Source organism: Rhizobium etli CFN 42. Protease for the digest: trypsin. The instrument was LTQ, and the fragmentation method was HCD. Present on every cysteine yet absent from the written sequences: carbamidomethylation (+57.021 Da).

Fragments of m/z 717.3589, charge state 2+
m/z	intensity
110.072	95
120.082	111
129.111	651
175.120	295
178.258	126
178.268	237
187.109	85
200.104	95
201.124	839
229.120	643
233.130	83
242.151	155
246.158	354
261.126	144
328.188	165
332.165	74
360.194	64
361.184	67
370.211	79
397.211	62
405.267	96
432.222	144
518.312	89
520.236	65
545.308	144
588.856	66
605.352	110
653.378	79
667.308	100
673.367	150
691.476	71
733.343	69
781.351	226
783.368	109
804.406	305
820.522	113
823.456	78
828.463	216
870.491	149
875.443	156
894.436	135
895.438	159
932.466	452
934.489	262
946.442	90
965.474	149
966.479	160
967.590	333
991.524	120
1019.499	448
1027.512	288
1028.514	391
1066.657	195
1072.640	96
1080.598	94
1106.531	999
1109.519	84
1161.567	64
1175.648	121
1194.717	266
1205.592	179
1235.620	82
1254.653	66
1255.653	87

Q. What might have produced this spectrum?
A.
- DIVSSGAMQIADAR	99%

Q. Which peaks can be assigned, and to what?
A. y1 = 175.120; int(VS) = 187.109; a2 = 201.124; b2 = 229.120; int(QI) = 242.151; y2 = 246.158; b3 = 328.188; y3 = 361.184; b4-H2O = 397.211; y4 = 432.222; y5 = 545.308; y6 = 673.367; y7 = 804.406; y8 = 875.443; y9 = 932.466; y10 = 1019.499; y11 = 1106.531; y12 = 1205.592

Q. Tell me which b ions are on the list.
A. b2 and b3.